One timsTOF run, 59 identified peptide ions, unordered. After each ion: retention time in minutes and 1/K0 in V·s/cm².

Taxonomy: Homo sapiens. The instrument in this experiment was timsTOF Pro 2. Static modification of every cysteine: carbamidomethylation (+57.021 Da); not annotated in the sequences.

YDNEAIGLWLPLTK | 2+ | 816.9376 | 93.7 min | 1.085
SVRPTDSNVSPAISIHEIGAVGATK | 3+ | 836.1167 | 61.0 min | 1.092
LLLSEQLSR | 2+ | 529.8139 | 59.0 min | 0.903
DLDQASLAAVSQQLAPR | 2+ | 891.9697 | 80.4 min | 1.226
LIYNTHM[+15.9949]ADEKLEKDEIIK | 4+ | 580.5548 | 51.7 min | 0.922
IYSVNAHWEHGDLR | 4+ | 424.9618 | 49.9 min | 0.791
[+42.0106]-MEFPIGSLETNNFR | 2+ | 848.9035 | 85.3 min | 1.101
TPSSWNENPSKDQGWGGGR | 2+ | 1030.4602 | 44.5 min | 1.175
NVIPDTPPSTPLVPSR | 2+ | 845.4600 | 70.5 min | 1.104
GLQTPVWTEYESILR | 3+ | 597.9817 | 91.4 min | 0.881
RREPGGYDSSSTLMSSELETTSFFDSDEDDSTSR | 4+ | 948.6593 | 77.5 min | 0.958
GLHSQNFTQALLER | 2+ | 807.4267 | 59.9 min | 1.096
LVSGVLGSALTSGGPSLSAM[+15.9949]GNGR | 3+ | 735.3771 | 78.4 min | 1.018
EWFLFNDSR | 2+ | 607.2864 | 81.8 min | 0.923
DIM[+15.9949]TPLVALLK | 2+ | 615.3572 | 91.9 min | 0.932
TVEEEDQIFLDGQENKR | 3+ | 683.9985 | 56.5 min | 0.958
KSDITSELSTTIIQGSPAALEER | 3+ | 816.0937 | 78.7 min | 0.958
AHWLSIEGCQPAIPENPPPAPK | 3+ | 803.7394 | 70.1 min | 0.961
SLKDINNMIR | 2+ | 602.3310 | 52.6 min | 0.968
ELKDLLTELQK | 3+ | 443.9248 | 73.6 min | 0.830
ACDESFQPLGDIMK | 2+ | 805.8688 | 76.2 min | 1.062
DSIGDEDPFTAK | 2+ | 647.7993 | 60.2 min | 0.964
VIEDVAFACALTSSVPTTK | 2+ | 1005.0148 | 83.9 min | 1.212
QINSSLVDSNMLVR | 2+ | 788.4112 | 68.8 min | 1.065
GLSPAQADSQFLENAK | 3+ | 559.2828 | 63.1 min | 0.844
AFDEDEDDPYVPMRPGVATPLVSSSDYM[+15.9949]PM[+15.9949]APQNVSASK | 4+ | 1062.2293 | 80.1 min | 1.016
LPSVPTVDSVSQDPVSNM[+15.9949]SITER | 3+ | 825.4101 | 72.7 min | 0.970
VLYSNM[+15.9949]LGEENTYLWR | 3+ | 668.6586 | 77.0 min | 0.950
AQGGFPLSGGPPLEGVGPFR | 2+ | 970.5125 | 88.4 min | 1.159
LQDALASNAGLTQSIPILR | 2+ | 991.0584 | 86.4 min | 1.203
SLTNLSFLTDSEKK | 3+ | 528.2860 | 66.6 min | 0.868
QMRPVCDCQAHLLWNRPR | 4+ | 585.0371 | 48.5 min | 0.891
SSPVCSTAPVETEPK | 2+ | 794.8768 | 41.7 min | 1.052
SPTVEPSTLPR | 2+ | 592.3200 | 45.8 min | 0.925
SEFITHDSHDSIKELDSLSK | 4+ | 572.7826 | 56.9 min | 0.869
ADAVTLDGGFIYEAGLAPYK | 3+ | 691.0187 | 89.8 min | 0.992
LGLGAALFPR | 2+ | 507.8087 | 101.0 min | 0.858
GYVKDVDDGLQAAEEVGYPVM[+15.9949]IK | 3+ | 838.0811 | 79.0 min | 1.079
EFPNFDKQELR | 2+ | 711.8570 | 56.6 min | 1.060
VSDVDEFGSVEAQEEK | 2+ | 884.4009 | 56.8 min | 1.100
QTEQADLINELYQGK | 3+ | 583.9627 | 72.7 min | 0.881
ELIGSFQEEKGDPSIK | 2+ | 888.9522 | 57.2 min | 1.135
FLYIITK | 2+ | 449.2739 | 66.0 min | 0.827
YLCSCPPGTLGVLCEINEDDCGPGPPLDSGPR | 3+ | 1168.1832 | 88.7 min | 1.122
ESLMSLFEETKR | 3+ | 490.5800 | 74.2 min | 0.794
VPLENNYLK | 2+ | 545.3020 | 53.0 min | 0.919
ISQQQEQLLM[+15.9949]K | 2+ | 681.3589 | 41.5 min | 1.005
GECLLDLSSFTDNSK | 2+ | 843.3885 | 80.8 min | 1.085
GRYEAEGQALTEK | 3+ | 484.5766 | 31.1 min | 0.824
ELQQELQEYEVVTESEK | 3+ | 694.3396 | 73.5 min | 0.966
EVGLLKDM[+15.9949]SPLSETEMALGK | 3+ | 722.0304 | 76.8 min | 0.917
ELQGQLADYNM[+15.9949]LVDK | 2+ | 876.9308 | 67.3 min | 1.122
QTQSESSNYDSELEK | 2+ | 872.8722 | 36.6 min | 1.081
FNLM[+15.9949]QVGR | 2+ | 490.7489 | 51.1 min | 0.838
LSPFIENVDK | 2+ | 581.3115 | 60.6 min | 0.916
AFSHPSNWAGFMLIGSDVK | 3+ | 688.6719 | 83.4 min | 0.985
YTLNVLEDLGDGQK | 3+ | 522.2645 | 80.5 min | 0.821
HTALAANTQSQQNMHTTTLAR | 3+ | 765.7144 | 35.0 min | 1.017
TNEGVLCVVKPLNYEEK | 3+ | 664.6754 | 65.5 min | 0.927